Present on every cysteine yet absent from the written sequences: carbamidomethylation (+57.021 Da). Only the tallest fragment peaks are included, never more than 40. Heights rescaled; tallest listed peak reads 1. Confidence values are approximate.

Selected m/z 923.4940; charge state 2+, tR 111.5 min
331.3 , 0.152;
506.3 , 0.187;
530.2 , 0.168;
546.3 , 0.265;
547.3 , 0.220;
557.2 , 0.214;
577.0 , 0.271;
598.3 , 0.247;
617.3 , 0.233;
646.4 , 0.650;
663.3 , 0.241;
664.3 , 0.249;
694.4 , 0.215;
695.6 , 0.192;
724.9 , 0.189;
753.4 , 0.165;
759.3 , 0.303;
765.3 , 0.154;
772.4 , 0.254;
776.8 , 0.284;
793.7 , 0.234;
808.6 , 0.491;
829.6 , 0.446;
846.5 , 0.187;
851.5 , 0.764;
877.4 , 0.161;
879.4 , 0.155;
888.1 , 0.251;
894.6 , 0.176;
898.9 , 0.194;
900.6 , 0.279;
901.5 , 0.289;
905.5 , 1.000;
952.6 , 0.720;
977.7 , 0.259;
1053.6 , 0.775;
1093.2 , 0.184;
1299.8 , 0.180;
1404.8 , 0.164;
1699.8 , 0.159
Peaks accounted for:
m/z 851.5: y8
m/z 952.6: y9 +T
m/z 1053.6: y10 +T
m/z 577.0: y11(2+) +V
m/z 1299.8: y12 +F
m/z 888.1: y16(2+)
m/z 694.4: b6
m/z 894.6: b8 +VT
m/z 1699.8: b16
m/z 829.6: y15-18(2+)
m/z 530.2: b5-17
m/z 877.4: b8-17
Interpretation: AVTQFFVTTPDPAPNLK
Reliability: strong
Modified residues: none | Molecular formula: C86H132N20O25 | Calculated mass: 1844.9672 Da | Precursor mass error: +3.4 ppm | Intensity explained: 36% | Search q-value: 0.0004 | Stretches of unproven order: V2-F5, P10-L16

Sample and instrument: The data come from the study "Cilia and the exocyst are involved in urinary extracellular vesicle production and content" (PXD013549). The sample was taken from Canis lupus familiaris. The sample: strain: MDCK; material: extracellular vesicles from conditioned medium; medium: MEM with 5% exosome-depleted FBS; extract: ultracentrifugation pellet, tryptic digest. For digestion, trypsin was used. Mass spectrometer: LTQ Orbitrap Elite. Expect fragment mass errors of up to 0.5 m/z.